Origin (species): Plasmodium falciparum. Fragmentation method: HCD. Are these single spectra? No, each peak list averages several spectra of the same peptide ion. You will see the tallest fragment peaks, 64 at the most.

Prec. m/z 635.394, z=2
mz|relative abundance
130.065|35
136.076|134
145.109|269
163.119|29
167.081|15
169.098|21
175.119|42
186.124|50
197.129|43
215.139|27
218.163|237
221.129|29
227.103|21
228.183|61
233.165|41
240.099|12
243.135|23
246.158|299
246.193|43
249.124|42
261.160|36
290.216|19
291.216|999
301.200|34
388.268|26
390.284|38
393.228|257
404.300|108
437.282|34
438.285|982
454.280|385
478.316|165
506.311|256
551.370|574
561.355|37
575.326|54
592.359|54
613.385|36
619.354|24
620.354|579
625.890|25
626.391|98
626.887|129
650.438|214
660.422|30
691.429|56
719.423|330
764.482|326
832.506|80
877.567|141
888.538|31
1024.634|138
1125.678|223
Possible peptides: {"[iTRAQ4plex]-TFLNVIFK[iTRAQ4plex]": 0.99}
PTMs: an iTRAQ 4-plex tag on the N-terminus and an iTRAQ 4-plex tag on K8; Theoretical neutral mass: 1268.7736 Da; Intensity explained: 78%; Bond coverage: 7 of 7
Explained peaks:
145.11  whole tag
218.16  a1
233.17  internal FL-CO
246.16  b1
261.16  internal FL
291.22  y1
393.23  b2
438.29  y2
478.32  a3
506.31  b3
551.37  y3
592.36  a4
620.35  b4
626.39  precursor-H2O++
626.89  precursor-NH3++
650.44  y4
691.43  a5
719.42  b5
764.48  y5
832.51  b6
877.57  y6
1024.63  y7